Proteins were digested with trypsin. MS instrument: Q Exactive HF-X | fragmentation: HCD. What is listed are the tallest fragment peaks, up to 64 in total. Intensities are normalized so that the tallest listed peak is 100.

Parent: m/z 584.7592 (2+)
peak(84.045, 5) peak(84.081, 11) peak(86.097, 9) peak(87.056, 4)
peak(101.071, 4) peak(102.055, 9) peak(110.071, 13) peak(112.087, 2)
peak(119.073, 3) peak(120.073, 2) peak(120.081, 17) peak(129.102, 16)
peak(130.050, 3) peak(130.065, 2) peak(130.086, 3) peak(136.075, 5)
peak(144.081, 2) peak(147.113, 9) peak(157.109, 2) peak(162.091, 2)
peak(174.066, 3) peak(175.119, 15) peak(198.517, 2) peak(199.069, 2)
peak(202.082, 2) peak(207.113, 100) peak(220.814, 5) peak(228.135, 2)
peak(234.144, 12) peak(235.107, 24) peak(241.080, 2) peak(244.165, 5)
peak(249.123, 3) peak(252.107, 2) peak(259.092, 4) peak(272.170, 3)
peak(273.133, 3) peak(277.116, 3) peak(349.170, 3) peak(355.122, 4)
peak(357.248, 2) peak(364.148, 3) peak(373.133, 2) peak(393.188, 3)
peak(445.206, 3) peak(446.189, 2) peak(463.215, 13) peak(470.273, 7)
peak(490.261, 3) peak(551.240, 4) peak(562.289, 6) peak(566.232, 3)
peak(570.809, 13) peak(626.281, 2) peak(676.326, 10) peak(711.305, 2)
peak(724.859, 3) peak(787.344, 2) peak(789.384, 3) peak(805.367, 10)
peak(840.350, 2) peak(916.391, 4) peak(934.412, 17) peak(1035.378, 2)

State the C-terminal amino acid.
Lysine, i.e. K.

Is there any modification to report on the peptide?
Modifications to report: none.

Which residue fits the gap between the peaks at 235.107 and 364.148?
The spacing of 129.041 matches glutamate (E), whose residue mass is 129.043.

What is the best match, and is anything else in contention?
SFEENVNDSK
Certainty: very strong, 99%
Runners-up: none

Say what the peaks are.
84.05 [imm E-H2O] | 84.08 [imm K-NH3] | 87.06 [imm N] | 102.06 [imm E] | 120.08 [imm F] | 129.10 [y1-H2O] | 130.09 [y1-NH3] | 147.11 [y1] | 207.11 [a2] | 234.14 [y2] | 235.11 [b2] | 241.08 [internal-EE-H2O] | 249.12 [internal-FE-CO] | 259.09 [internal-EE] | 273.13 [y5-NH3++] | 277.12 [internal-FE] | 349.17 [y3] | 355.12 [internal-EEN-H2O] | 364.15 [b3] | 373.13 [internal-EEN] | 445.21 [y4-H2O] | 446.19 [y4-NH3] | 463.22 [y4] | 562.29 [y5] | 676.33 [y6] | 805.37 [y7] | 916.39 [y8-H2O] | 934.41 [y8]